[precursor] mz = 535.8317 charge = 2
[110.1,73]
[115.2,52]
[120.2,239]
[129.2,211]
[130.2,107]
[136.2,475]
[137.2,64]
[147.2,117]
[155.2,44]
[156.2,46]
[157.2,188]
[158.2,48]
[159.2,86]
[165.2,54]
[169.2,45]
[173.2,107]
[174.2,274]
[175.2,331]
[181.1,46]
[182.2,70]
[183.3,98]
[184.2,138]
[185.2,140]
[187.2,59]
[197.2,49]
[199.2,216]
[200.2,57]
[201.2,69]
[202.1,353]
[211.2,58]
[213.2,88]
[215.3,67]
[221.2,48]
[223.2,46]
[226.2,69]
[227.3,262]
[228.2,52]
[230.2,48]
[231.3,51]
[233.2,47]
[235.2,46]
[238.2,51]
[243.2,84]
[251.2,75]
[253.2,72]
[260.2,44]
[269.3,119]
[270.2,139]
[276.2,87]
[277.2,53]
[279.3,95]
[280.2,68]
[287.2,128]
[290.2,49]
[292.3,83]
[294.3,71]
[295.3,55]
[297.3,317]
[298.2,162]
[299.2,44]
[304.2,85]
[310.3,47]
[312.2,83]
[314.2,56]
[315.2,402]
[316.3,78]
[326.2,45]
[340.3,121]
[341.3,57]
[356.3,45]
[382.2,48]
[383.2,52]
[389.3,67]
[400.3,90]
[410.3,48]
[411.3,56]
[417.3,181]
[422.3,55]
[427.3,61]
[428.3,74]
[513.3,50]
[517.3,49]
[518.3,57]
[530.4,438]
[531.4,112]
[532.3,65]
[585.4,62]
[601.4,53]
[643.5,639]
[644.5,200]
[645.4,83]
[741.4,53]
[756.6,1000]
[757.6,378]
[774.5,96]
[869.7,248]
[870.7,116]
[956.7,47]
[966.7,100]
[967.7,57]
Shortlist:
* NSILILLER 99%
Modified residues: none; Elemental formula: C48H87N13O14; Monoisotopic mass: 1069.6495 Da; Error: -0.7 ppm; Share of listed intensity explained: 49%; Bond coverage: 8 of 8; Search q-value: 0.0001; Order not fixed by the main ion series: none
Identified fragments: {"y1-H2O+": 157.2, "a2+": 174.2, "y1+": 175.2, "b2-H2O+": 184.2, "b2-NH3+": 185.2, "b2+": 202.1, "a3+ or y2-NH3+": 287.2, "b3-H2O+": 297.3, "y2+": 304.2, "b3+": 315.2, "y3-NH3+ or a4+": 400.3, "b4-H2O+": 410.3, "b4-NH3+": 411.3, "y3+": 417.3, "b4+": 428.3, "y4+": 530.4, "y4+ iso1": 531.4, "y5+": 643.5, "y5+ iso1": 644.5, "y6+": 756.6, "y6+ iso1": 757.6, "y7+": 869.7, "y7+ iso1": 870.7, "y8+": 956.7}

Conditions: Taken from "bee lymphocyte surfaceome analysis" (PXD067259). Taxonomy: Apis mellifera. Experimental condition: material: hemocytes; extract: cell-surface tryptic shaving peptides. Digest: trypsin. Fragmentation by HCD; spectra measured on Orbitrap Exploris 240. Fragment tolerance: 0.5 m/z.